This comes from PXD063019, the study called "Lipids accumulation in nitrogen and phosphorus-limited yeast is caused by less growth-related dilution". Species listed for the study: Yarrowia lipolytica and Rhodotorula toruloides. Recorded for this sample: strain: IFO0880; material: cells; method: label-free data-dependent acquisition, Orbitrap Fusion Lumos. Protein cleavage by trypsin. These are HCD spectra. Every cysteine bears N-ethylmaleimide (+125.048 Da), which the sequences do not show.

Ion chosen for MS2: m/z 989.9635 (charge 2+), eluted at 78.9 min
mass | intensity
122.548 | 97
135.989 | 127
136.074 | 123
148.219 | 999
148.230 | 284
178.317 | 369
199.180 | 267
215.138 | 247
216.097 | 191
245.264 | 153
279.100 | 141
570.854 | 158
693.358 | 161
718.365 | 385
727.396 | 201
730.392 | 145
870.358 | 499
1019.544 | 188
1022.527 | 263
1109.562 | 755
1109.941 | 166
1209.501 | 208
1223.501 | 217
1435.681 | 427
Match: ILGMELVHESPGGDFTNY
Confidence: 60%
Precursor neutral mass: 1977.912 Da
Labelled peaks:
imm. Y: 136.074
a2: 199.180
y2-NH3: 279.100
y8: 870.358
b9: 1022.527
b10: 1109.562
y11: 1223.501
b14: 1435.681